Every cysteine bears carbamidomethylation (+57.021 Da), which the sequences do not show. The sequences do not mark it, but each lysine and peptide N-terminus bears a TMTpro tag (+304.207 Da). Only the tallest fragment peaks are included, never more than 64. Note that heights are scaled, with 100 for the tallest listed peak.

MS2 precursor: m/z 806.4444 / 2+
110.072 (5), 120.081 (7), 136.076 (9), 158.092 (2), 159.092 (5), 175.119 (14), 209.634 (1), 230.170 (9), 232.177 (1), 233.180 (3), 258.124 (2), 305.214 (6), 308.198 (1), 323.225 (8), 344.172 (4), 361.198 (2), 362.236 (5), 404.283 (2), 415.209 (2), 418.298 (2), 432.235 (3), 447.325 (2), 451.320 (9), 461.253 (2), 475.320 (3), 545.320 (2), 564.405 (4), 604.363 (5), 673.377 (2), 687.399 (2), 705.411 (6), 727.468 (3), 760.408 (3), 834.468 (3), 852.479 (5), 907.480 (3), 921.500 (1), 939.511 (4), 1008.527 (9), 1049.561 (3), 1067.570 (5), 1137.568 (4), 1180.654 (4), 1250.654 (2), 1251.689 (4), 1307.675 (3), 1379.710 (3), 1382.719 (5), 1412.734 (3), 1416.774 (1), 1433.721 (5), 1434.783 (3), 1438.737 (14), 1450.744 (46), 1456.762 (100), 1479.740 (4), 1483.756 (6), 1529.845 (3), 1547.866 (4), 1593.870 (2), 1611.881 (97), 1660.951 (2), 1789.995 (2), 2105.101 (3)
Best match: GLETFSQLAWR
Confidence in the match: very strong, 99%
Modified residues: only the fixed ones | Chemical formula: C68[13C]7H115N17[15N]2O20 | Calculated monoisotopic mass: 1610.8741 Da | Error: +0.1 ppm | Backbone bonds with an ion: 10 of 10 | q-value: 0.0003 | Organism: Python bivittatus | Observed mass: 1610.874 Da | Residues whose order the peaks leave open: none
Assignments: 120.081 imm(F), 158.092 y1-NH3, 159.092 imm(W), 175.119 y1, 305.214 cleaved tag, 344.172 y2-NH3, 361.198 y2, 362.236 b1, 415.209 y3-NH3, 432.235 y3, 447.325 a2, 475.320 b2, 545.320 y4, 604.363 b3, 673.377 y5, 687.399 b4-H2O, 705.411 b4, 760.408 y6, 834.468 b5-H2O, 852.479 b5, 907.480 y7, 921.500 b6-H2O, 939.511 b6, 1008.527 y8, 1049.561 b7-H2O, 1067.570 b7, 1137.568 y9, 1180.654 b8, 1250.654 y10, 1251.689 b9, 1611.881 prec

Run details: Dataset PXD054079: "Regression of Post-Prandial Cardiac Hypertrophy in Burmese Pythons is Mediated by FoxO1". Material from Python bivittatus was analysed. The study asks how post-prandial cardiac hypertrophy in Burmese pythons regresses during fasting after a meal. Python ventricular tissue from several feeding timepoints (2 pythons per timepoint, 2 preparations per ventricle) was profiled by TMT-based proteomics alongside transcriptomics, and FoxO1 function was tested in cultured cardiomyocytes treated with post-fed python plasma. enzyme=trypsin. Acquired on Q Exactive HF-X. Charge deconvolution was applied to those fragments whose charge was readable.